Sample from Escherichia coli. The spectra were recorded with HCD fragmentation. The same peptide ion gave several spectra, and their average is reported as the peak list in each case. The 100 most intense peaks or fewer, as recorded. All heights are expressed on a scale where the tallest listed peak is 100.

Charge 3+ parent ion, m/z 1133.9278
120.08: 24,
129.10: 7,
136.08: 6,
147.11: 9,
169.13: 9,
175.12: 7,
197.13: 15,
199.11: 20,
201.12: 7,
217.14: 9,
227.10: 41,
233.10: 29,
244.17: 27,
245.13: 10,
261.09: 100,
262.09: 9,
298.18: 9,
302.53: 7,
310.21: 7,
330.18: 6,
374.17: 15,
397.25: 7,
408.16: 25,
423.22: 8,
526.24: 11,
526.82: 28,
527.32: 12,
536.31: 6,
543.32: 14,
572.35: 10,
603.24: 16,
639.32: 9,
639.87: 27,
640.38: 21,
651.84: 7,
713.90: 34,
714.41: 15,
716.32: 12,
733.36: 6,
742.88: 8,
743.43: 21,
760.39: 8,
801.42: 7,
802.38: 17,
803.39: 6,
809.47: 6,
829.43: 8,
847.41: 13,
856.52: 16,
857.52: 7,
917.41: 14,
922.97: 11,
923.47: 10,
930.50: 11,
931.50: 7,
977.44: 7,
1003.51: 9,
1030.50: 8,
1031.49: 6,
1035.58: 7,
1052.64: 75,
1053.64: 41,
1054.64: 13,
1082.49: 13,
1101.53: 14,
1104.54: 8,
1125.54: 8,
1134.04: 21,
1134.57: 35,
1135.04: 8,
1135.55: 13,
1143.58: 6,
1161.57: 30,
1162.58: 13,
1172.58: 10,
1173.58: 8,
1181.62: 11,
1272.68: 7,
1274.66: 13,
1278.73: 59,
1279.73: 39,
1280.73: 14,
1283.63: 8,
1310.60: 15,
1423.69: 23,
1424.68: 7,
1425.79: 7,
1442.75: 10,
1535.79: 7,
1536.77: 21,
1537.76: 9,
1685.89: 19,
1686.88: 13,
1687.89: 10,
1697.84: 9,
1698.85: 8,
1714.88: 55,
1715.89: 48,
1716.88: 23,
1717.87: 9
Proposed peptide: MLLGVHTGLHDQISVQDIGIDNLTAADGLAVGR
How sure: probable
Next best: none found
Modified residues: none | Elemental formula: C146H243N43O48S | Calculated monoisotopic mass: 3398.7616 Da | Share of listed intensity explained: 8% | Source protein: D-serine dehydratase (dsdA, P00926) | Residues: 312-344 | Order not fixed by the main ion series: M1-L2, L3-Q12, I13-V15, Q16-D17, G19-I20, D21-L23, A25-D27, G28-G32
Fragment matches: y1 175.12; a2 217.14; b2 245.13; y6 572.35; b12^2 651.84; b14-H2O^2 742.88; b15^2 801.42; y9 829.43; b17^2 922.97; b17^2 iso1 923.47; y10 930.50; y10 iso1 931.50; y22-H2O^2 1104.54; y13 1272.68; y15 1442.75